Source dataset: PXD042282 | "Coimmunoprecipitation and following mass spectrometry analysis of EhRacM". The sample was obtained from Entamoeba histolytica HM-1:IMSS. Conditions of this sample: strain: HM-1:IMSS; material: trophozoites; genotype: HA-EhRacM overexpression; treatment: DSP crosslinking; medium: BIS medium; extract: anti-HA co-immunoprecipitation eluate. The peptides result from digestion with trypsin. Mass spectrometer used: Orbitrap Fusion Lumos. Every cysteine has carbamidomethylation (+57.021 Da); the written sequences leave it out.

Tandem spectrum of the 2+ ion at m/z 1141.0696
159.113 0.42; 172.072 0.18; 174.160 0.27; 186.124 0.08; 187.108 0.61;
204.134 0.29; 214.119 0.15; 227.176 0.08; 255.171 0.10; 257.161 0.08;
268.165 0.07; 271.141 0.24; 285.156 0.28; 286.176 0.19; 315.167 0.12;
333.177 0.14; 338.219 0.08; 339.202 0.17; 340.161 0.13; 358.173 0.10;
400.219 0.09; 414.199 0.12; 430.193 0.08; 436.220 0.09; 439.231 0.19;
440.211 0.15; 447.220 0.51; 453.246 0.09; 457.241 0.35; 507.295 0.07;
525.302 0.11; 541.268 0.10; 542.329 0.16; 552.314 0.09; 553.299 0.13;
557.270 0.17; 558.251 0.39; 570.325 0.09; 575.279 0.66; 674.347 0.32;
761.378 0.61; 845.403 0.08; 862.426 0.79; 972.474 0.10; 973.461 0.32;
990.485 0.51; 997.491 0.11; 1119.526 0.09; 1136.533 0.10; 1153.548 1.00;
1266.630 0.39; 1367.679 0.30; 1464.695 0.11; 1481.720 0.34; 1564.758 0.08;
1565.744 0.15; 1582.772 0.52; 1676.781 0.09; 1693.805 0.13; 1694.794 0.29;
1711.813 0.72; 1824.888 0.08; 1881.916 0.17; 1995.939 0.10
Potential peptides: {"SVVNGIETNTLYQTSVQNEGK": "very high"}
Mods: none | Calculated monoisotopic mass: 2280.1234 Da | Cleavages seen: 18 of 20 | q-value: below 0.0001 | Measured neutral mass: 2280.125 Da | Order taken from the database: S1-V2, G20-K21
Peak identities: a2 (159.113) | NG internal (172.072) | y2-H2O (186.124) | b2 (187.108) | y2 (204.134) | VN internal (214.119) | b3-H2O (268.165) | VNG internal (271.141) | NGI internal (285.156) | b3 (286.176) | y3-H2O (315.167) | y3 (333.177) | b4 (400.219) | NGIE internal (414.199) | y4-NH3 (430.193) | b5-H2O (439.231) | b5-NH3 (440.211) | y4 (447.220) | b5 (457.241) | a6 (542.329) | b6-H2O (552.314) | b6-NH3 (553.299) | y5-H2O (557.270) | y5-NH3 (558.251) | b6 (570.325) | y5 (575.279) | y6 (674.347) | y7 (761.378) | y8-NH3 (845.403) | y8 (862.426) | y9-H2O (972.474) | y9-NH3 (973.461) | y9 (990.485) | b10-H2O (997.491) | y10 (1153.548) | y11 (1266.630) | y12 (1367.679) | y13-NH3 (1464.695) | y13 (1481.720) | y14-H2O (1564.758) | y14-NH3 (1565.744) | y14 (1582.772) | y15-H2O (1693.805) | y15-NH3 (1694.794) | y15 (1711.813) | y16 (1824.888) | y17 (1881.916)